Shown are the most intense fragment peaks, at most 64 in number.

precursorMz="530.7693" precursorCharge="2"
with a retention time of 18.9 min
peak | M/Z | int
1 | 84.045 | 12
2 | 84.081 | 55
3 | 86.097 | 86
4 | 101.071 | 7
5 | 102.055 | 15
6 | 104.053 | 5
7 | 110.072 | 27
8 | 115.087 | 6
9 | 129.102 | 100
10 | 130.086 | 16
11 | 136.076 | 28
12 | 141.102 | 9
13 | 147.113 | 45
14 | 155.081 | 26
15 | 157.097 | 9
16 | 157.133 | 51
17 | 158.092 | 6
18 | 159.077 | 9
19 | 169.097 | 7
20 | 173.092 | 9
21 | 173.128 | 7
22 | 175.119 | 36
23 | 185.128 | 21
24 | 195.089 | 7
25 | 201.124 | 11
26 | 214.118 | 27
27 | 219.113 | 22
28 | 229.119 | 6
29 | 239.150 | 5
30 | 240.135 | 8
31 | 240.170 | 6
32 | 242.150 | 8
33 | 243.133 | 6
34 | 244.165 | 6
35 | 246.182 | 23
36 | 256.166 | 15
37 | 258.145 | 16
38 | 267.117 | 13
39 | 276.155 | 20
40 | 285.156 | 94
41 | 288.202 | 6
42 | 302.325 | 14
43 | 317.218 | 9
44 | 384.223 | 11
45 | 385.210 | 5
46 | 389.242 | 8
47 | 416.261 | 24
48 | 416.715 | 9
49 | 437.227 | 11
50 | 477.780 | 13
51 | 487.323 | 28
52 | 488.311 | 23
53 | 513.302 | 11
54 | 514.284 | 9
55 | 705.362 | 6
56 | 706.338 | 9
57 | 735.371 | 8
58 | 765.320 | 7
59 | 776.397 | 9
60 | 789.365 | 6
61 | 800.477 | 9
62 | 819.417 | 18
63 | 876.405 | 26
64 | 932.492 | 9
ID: ALSDEEIQR
Chance of being right: 0.75
What each peak is: 175.119 y(1) | 416.261 y(3) | 876.405 y(7) | 185.128 b(2) | 158.092 y(1)-NH3 | 157.133 a(2) | 244.165 a(3) | 84.045 E-H2O immonium | 86.097 L/I immonium | 101.071 Q immonium | 102.055 E immonium

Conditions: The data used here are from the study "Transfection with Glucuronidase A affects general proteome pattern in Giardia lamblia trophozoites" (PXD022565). The sample was prepared from Giardia duodenalis assemblage B. The proteins underwent trypsin digestion. The measurements used Q Exactive HF as the mass spectrometer and HCD for fragmentation.